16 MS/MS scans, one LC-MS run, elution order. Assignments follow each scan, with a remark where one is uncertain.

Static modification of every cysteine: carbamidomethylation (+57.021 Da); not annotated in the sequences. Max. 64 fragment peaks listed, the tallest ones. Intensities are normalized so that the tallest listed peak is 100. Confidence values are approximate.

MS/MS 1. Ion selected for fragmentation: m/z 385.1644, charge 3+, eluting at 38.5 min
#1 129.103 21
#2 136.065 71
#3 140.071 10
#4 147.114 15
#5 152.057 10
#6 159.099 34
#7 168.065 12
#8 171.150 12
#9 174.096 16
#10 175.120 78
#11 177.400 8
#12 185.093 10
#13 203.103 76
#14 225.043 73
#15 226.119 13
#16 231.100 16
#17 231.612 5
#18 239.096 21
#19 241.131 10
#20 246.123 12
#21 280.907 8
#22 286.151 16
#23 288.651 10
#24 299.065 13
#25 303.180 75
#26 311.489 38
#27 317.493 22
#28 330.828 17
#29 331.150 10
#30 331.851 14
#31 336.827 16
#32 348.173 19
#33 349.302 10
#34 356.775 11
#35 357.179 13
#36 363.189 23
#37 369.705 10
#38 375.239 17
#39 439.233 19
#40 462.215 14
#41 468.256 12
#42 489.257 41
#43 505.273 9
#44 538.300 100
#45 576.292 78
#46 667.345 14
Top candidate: ST[Phospho]TAHSWQR - 40%; or S[Phospho]TTAHSWQR - 35%; or STT[Phospho]AHSWQR - 20%
Annotation (best match):
y1	175.12
y2-17	286.15
y4(2+)	288.65
y2	303.18
y5-18(2+)	348.17
y5(2+)	357.18
y3	489.26
y4	576.29

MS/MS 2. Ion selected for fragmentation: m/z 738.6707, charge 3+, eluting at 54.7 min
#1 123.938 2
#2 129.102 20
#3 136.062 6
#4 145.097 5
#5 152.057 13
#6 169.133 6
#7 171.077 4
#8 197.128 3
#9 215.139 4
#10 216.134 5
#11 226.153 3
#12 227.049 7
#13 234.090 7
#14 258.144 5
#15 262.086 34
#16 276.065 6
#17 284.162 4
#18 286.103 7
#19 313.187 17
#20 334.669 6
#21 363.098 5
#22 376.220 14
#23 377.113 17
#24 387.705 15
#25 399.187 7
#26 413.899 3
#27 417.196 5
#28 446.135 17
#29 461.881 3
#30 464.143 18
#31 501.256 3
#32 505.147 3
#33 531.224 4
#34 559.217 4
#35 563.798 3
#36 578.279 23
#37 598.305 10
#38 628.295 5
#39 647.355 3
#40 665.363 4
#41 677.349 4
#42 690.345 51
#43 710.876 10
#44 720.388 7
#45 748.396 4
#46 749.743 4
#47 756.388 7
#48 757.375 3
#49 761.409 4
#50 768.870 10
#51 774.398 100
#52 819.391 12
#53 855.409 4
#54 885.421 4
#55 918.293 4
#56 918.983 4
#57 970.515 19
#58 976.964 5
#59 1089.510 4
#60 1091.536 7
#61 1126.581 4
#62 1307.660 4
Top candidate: TCDSITPSKSS[Phospho]PVPVSDTQK - 80%; or TCDSITPSKS[Phospho]SPVPVSDTQK - 15%
Annotation (best match):
y1-18	129.10
int. PV-28	169.13
int. PV	197.13
int. IT	215.14
int. SK	216.13
a2	234.09
y2-17	258.14
b2	262.09
int. CD	276.07
int. PVS	284.16
int. PSK	313.19
int. CDS	363.10
y3	376.22
b3	377.11
y7(2+)	387.71
int. PVSD	399.19
int. DSIT	417.20
b4-18	446.14
b4	464.14
b5-18	559.22
y11-98(2+)	563.80
y5	578.28
int. PVSDTQ	628.30
y6	677.35
y7-18	756.39
y7-17	757.38
y14(2+)	768.87
y7	774.40
y15(2+)	819.39
y9	970.52
y18(2+)	976.96
y11-98	1126.58

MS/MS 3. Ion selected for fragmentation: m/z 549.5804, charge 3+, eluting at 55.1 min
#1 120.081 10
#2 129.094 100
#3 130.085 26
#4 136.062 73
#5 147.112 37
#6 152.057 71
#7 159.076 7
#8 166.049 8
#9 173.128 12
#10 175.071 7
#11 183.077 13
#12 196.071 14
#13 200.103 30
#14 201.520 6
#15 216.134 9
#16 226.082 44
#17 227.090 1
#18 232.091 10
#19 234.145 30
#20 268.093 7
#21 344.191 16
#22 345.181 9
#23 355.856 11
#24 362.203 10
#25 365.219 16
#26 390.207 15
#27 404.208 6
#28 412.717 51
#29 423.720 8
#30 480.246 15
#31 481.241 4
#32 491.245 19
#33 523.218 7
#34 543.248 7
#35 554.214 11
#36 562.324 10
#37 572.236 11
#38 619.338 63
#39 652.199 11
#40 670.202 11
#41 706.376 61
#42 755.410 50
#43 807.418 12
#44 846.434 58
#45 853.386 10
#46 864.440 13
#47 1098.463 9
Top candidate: AQS[Phospho]TDSLGTSGSLQSK - 50%; or AQSTDS[Phospho]LGTSGSLQSK - 25%; or AQST[Phospho]DSLGTSGSLQSK - 20%
Annotation (best match):
y1-17	130.09
y1	147.11
int. GT	159.08
b2-17	183.08
b2	200.10
y2-18	216.13
int. SGS	232.09
y2	234.15
y3-18	344.19
y3-17	345.18
y3	362.20
y8(2+)	404.21
y9-18(2+)	423.72
y5	562.32
b6-98	572.24
y6	619.34
b6-18	652.20
b6	670.20
y7	706.38
y8	807.42
y9-18	846.43
y9	864.44

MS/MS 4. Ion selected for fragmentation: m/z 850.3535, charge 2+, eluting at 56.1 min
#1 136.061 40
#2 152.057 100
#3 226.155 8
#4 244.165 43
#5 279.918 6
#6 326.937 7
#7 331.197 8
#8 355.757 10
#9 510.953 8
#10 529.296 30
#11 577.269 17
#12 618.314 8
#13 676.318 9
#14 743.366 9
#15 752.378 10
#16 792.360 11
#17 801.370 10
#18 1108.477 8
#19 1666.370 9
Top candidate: YSPTS[Phospho]PKYS[Phospho]PTSPK - 75%; or YSPTS[Phospho]PKY[Phospho]SPTSPK - 5%; or something else - 20%
Annotation (best match):
y2-18	226.16
y2	244.17
y3	331.20
y5	529.30
y10-98(2+)	577.27
y12-98(2+)	676.32
b7-98	743.37
p-98(2+)	801.37

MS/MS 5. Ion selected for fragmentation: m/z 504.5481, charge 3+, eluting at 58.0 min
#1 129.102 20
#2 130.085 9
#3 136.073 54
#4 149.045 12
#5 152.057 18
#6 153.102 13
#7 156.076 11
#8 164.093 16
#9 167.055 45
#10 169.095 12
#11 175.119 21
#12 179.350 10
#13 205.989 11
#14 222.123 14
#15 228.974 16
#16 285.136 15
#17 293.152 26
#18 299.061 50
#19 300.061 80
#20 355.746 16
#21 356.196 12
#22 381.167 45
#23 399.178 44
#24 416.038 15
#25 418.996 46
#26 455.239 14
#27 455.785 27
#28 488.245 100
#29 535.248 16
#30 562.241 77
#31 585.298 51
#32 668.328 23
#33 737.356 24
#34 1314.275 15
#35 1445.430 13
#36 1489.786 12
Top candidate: HFNYPST[Phospho]PPSER - 80%; or HFNYPS[Phospho]TPPSER - 20%
Annotation (best match):
imm(Y)	136.07
y1	175.12
b2	285.14
y5(2+)	293.15
b3-18	381.17
b3	399.18
y4	488.25
b4	562.24
y5	585.30

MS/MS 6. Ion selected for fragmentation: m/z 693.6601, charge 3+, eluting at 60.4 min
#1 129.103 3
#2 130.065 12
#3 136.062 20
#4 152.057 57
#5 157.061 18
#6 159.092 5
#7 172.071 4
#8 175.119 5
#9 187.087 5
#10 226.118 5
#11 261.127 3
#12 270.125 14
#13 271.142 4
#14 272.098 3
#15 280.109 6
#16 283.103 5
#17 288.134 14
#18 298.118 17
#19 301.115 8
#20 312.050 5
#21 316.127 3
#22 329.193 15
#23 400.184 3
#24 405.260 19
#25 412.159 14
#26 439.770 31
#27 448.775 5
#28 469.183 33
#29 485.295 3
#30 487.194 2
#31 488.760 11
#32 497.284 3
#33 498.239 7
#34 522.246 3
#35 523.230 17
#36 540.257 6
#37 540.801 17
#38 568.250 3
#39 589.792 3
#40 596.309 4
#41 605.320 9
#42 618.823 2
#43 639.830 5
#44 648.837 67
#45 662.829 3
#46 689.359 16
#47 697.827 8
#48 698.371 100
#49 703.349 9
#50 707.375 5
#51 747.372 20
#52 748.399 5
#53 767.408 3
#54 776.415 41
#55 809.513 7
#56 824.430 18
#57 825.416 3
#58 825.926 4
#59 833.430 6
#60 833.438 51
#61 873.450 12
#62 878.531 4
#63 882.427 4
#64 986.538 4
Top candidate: EWNGVVSESDS[Phospho]PVKRPGR - 99%
Annotation:
imm(W)	159.09
int. NG	172.07
y1	175.12
int. NGV	271.14
a2	288.13
b2-18	298.12
b2	316.13
y3	329.19
y7(2+)	405.26
b3-18	412.16
y8-98(2+)	439.77
b4-18	469.18
y4	485.30
b4	487.19
y8(2+)	488.76
y9-98(2+)	497.28
y10-98(2+)	540.80
b5-18	568.25
y10(2+)	589.79
y11-98(2+)	605.32
y12-98(2+)	648.84
y12(2+)	697.83
y13-98(2+)	698.37
y15-98(2+)	776.42
y7	809.51
y15(2+)	825.42
y16-98(2+)	833.44
y8-98	878.53
y16(2+)	882.43

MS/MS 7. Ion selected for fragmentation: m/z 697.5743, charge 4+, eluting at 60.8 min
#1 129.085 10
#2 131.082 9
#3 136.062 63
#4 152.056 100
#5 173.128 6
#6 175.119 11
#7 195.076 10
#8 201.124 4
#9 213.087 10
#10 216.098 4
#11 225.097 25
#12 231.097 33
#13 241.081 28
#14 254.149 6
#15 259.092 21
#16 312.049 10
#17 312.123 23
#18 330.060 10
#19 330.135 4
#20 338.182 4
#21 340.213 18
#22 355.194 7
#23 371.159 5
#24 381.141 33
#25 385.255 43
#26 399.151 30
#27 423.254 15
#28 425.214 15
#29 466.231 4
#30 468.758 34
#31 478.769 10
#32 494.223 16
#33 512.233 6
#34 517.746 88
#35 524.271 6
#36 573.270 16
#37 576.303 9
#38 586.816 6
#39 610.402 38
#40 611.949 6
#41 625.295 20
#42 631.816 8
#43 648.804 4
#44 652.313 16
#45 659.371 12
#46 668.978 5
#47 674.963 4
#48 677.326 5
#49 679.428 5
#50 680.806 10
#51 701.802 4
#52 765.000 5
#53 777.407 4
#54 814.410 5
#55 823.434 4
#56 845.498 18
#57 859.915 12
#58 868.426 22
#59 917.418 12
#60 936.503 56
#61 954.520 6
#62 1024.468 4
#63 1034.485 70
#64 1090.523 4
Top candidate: EEASLLSHSPGTSNQSQPCS[Phospho]PKPIR - 90%
Annotation:
int. SL-28	173.13
y1	175.12
int. SL	201.12
int. QS	216.10
int. SH	225.10
a2	231.10
b2-18	241.08
b2	259.09
b3-18	312.12
int. LSH	338.18
y6-98(2+)	340.21
y3	385.26
b4-18	399.15
int. LSHS	425.21
y8-98(2+)	468.76
b5-18	512.23
y8(2+)	517.75
y10-98(2+)	576.30
y5	610.40
y16(3+)	611.95
y10(2+)	625.30
b13(2+)	648.80
y6-98	679.43
y11-17(2+)	680.81
y6	777.41
y16-98(2+)	868.43
y16(2+)	917.42
y8-98	936.50
y8	1034.49
b11-18	1090.52

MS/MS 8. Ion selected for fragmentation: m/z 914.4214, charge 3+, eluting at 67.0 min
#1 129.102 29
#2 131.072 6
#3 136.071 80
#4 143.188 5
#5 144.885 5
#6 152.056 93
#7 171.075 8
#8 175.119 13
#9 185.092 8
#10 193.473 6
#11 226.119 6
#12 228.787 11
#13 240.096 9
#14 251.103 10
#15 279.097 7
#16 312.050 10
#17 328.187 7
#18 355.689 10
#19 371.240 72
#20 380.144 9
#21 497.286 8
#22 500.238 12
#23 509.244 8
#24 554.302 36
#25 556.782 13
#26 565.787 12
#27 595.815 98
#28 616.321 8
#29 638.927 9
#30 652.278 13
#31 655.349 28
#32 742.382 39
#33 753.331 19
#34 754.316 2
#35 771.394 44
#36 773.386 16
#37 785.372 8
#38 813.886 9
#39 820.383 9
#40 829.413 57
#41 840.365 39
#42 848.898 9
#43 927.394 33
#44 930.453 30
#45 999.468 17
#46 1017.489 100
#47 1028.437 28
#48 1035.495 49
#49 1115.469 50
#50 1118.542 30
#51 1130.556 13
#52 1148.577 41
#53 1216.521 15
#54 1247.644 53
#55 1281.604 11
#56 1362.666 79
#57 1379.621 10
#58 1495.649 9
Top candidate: KVTGTEGSSSTLVDYTSTSSTGGS[Phospho]PVR - 99%
Annotation:
y1	175.12
int. DY-28	251.10
int. DY	279.10
int. LVD	328.19
y3	371.24
int. DYT	380.14
y5-98	497.29
b11-18(2+)	509.24
y6-98	554.30
b12-18(2+)	565.79
b6	616.32
y6	652.28
b7-18	655.35
b8-18	742.38
y7	753.33
b16(2+)	813.89
b9-18	829.41
y8	840.37
b17-17(2+)	848.90
y9	927.39
y10-98	930.45
b11-18	1017.49
y10	1028.44
b11	1035.50
y11	1115.47
y12-98	1118.54
b12-18	1130.56
b12	1148.58
y12	1216.52
b13	1247.64
y13-98	1281.60
b14	1362.67

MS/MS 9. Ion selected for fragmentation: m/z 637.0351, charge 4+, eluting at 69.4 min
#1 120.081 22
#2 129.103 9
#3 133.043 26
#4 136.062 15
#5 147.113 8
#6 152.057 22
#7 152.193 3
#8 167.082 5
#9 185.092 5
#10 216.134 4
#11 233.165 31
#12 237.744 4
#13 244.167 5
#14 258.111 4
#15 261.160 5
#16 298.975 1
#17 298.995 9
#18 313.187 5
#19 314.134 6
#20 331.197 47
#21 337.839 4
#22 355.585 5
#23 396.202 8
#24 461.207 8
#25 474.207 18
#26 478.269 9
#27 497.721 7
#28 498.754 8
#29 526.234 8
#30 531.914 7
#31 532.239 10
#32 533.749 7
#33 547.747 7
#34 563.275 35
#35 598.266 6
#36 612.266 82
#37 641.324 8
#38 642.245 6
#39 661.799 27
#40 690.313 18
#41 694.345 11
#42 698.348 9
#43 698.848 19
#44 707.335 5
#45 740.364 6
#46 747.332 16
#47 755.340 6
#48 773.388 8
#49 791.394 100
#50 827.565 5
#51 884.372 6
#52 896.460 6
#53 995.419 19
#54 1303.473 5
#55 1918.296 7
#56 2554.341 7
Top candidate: RGS[Phospho]AVATSHFEVGNTCPSEFPSK - 40%; or RGSAVATS[Phospho]HFEVGNTCPSEFPSK - 35%; or RGSAVAT[Phospho]SHFEVGNTCPSEFPSK - 25%
Annotation (best match):
imm(F)	120.08
y1-18	129.10
imm(C(cam))	133.04
y1	147.11
int. PS-18	167.08
int. PS	185.09
y2-18	216.13
y3-18	313.19
int. PSE	314.13
y3	331.20
y7(2+)	396.20
int. PSEF	461.21
b9(2+)	474.21
y4	478.27
b10-98(2+)	498.75
b15(3+)	532.24
b10(2+)	547.75
b11-98(2+)	563.28
b11(2+)	612.27
b13-98(2+)	641.32
b12(2+)	661.80
b13(2+)	690.31
y6	694.35
b14-98(2+)	698.35
b14(2+)	747.33
y7-18	773.39
y7	791.39

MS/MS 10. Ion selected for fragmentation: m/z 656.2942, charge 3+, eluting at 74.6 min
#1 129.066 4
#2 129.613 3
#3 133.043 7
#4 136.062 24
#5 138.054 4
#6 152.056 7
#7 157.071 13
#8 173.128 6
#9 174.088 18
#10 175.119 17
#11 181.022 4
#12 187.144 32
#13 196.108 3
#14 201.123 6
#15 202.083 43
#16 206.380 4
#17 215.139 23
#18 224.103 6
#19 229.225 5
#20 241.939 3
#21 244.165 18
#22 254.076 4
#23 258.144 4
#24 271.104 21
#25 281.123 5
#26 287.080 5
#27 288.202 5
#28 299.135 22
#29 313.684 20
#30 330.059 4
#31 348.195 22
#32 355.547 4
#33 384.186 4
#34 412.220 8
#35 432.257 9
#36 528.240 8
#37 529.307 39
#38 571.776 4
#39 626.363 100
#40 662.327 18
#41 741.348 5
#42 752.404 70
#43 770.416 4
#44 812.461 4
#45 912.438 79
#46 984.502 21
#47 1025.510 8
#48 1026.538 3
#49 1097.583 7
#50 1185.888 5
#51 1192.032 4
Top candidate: NSSLGSPSNLCGS[Phospho]PPGSIR - 99%
Annotation:
imm(C(cam))	133.04
int. SL-28	173.13
a2	174.09
y1	175.12
int. SL	201.12
b2	202.08
int. SLG	258.14
b3-18	271.10
int. PSN-18	281.12
y2	288.20
int. PSN	299.14
y6(2+)	313.68
y7-98(2+)	348.20
b4-18	384.19
int. PSNL	412.22
y4	432.26
b6-18	528.24
y5	529.31
y6	626.36
y13-98(2+)	662.33
y8-98	752.40
y9-98	912.44

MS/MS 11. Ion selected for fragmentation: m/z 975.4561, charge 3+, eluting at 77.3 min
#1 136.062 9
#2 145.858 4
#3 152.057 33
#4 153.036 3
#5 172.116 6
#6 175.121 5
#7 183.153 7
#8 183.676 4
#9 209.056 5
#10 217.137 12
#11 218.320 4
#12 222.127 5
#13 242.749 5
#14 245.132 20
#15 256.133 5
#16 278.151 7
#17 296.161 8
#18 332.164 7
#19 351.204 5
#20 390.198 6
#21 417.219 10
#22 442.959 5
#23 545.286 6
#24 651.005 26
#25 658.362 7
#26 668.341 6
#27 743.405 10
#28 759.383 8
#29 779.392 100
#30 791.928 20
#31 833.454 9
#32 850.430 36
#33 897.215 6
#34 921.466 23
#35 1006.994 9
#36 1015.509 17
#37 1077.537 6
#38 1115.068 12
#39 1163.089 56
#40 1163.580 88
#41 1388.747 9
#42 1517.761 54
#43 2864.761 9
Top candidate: MLSST[Phospho]PPTPIACAPSAVNQAAPHQQNR - 60%; or MLSS[Phospho]TPPTPIACAPSAVNQAAPHQQNR - 25%; or something else - 15%
Annotation (best match):
y1	175.12
a2	217.14
b2	245.13
int. PPT-18	278.15
int. PPT	296.16
b3	332.16
y6(2+)	390.20
y3	417.22
y4	545.29
y14(2+)	759.38
y6	779.39
y7	850.43
y8	921.47
y19-17(2+)	1006.99
y19(2+)	1015.51
y22(2+)	1163.09
y10	1163.58
y14	1517.76

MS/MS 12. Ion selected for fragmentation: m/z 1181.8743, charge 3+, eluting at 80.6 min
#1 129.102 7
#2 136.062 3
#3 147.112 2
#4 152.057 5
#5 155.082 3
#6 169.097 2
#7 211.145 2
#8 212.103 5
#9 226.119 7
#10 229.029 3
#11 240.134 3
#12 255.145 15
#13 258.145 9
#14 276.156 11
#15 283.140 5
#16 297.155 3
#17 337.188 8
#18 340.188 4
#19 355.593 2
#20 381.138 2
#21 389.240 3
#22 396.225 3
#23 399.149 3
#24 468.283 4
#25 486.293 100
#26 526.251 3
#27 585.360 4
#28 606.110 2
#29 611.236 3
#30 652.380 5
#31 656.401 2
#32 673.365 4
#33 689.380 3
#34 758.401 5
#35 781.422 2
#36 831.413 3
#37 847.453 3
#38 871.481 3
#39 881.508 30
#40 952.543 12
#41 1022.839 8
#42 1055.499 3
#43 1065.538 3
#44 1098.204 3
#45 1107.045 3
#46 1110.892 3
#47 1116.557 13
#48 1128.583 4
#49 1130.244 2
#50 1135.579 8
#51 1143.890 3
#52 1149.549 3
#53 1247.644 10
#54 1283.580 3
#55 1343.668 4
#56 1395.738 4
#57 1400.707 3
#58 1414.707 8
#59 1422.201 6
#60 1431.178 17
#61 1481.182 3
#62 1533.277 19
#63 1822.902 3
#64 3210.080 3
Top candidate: GPGAPGLAHLQESQAGS[Phospho]DT[Phospho]DVEEGKAPQAVPLEK - 98%
Annotation:
y1-18	129.10
y1	147.11
b2	155.08
int. AP	169.10
int. PL	211.15
b3	212.10
int. PQ	226.12
a4	255.15
y2-18	258.15
y2	276.16
b4	283.14
int. APQ	297.16
int. PLE	340.19
y3	389.24
int. PQAV	396.23
y4-18	468.28
y4	486.29
y5	585.36
y6	656.40
y13-18(2+)	689.38
b9	758.40
b10	871.48
y8	881.51
y9	952.54
b12	1128.58
b14	1343.67
y13	1395.74
b15	1414.71

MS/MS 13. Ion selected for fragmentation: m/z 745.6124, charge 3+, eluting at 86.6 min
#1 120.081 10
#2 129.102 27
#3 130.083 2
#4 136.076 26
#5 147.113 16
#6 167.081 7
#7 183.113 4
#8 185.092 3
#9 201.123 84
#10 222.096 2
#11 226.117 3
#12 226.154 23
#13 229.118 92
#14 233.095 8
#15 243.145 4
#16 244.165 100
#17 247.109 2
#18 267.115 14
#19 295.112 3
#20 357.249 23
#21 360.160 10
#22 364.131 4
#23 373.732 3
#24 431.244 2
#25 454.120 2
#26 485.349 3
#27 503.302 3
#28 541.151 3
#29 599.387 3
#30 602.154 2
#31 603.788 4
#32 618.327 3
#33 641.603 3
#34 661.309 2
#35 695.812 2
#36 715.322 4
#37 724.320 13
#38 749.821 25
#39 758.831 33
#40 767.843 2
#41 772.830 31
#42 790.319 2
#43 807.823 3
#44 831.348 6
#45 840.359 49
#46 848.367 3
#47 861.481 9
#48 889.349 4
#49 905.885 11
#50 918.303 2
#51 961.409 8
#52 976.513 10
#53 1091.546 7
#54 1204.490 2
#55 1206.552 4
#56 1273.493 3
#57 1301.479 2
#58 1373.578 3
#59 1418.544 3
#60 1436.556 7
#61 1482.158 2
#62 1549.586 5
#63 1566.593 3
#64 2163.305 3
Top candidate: VEMYS[Phospho]GS[Phospho]DDDDDFNKLPK - 80%; or VEMY[Phospho]SGS[Phospho]DDDDDFNKLPK - 20%
Annotation (best match):
imm(F)	120.08
y1-18	129.10
imm(Y)	136.08
y1	147.11
a2	201.12
y2-18	226.15
b2	229.12
int. NK	243.15
y2	244.17
int. MY-28	267.12
int. MY	295.11
y3	357.25
b3	360.16
y6(2+)	373.73
y7(2+)	431.24
y4	485.35
y5	599.39
y10(2+)	603.79
y11(2+)	661.31
y12-98(2+)	695.81
y13-98(2+)	724.32
y14-98(2+)	807.82
y7	861.48
y15-98(2+)	889.35
y8	976.51
y9	1091.55
y10	1206.55

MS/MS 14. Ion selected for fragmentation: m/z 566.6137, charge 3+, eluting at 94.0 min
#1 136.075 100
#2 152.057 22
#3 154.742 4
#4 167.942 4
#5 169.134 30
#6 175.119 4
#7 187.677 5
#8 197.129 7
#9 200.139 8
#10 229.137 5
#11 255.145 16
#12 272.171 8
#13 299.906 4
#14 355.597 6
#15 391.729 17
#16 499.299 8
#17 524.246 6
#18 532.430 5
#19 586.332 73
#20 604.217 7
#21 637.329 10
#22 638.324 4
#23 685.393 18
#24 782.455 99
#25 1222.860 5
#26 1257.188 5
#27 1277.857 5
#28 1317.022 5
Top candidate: NLS[Phospho]GSTLYPVSNIPR - 30%; or NLSGST[Phospho]LYPVSNIPR - 25%; or NLSGS[Phospho]TLYPVSNIPR - 25%; or NLSGSTLY[Phospho]PVSNIPR - 10%
Annotation (best match):
imm(Y)	136.08
int. PV-28	169.13
y1	175.12
int. PV	197.13
a2	200.14
y2-17	255.15
y2	272.17
y7(2+)	391.73
y4	499.30
y5	586.33
y6	685.39
y7	782.46

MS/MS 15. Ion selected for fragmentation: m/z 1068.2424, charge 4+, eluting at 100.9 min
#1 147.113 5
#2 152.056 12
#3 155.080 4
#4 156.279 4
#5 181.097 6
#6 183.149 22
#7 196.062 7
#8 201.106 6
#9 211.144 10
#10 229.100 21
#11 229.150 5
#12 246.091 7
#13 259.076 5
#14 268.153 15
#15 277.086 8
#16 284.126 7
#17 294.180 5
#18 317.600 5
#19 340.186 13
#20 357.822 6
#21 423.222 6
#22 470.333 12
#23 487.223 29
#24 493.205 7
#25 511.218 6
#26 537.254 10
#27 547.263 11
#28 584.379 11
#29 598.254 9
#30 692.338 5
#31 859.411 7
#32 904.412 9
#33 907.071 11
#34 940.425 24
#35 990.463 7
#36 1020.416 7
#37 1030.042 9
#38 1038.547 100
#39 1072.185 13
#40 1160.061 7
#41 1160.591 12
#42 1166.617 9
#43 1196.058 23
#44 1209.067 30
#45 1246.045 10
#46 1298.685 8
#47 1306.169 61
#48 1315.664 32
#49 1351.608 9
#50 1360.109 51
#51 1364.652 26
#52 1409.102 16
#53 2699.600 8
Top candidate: none found

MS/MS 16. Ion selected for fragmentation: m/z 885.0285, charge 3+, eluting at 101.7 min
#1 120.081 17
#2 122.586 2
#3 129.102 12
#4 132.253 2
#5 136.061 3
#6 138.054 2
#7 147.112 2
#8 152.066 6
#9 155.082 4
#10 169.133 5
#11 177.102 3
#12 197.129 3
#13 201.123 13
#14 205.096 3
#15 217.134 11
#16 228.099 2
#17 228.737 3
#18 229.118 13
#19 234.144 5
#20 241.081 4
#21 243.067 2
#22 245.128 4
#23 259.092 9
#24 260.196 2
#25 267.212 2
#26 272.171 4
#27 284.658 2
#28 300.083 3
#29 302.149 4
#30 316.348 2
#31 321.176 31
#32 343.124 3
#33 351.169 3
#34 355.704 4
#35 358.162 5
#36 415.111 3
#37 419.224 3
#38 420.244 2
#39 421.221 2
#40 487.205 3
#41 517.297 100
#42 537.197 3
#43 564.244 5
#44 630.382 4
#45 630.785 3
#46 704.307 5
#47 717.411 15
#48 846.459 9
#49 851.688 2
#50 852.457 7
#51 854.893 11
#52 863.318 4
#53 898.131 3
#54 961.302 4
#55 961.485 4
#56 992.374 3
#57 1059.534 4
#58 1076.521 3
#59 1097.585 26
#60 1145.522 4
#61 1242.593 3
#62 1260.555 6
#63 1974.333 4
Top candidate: VEEESTGDPFGFDS[Phospho]DDESLPVSSK - 99%
Annotation:
imm(F)	120.08
y1-18	129.10
y1	147.11
int. PV-28	169.13
int. FG-28	177.10
int. PV	197.13
a2	201.12
int. FG	205.10
int. PF-28	217.13
b2	229.12
y2	234.14
int. EE-18	241.08
int. PF	245.13
int. EE	259.09
int. PFG	302.15
y3	321.18
b3	358.16
y4	420.24
b4	487.21
y5	517.30
int. PFGFD	564.24
y6	630.38
y12-98(2+)	630.79
y13-98(2+)	704.31
y7	717.41
y8	846.46
y16-98(2+)	854.89
y9	961.49
y10	1076.52
y11-98	1145.52
y12-98	1260.56

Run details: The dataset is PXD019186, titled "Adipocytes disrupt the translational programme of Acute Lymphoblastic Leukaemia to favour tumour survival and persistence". In terms of species, the sample is from Homo sapiens. The study asks how bone marrow adipocytes change the signalling of acute lymphoblastic leukaemia cells. Nalm-6 cells were co-cultured with 3T3-L1 adipocytes or pre-adipocytes for 24 or 72 h, then profiled by label-free phosphoproteomics. There were two biological replicates per condition, each injected twice. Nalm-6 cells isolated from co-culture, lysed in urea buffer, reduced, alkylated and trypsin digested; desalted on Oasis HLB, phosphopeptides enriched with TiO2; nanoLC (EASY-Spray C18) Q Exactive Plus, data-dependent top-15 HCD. Recorded for this sample: strain: Nalm-6; material: leukaemia cells isolated from co-culture; health: acute lymphoblastic leukaemia; medium: RPMI 1640 with 10% FBS; extract: phosphopeptides (TiO2 enrichment). The protease used was trypsin.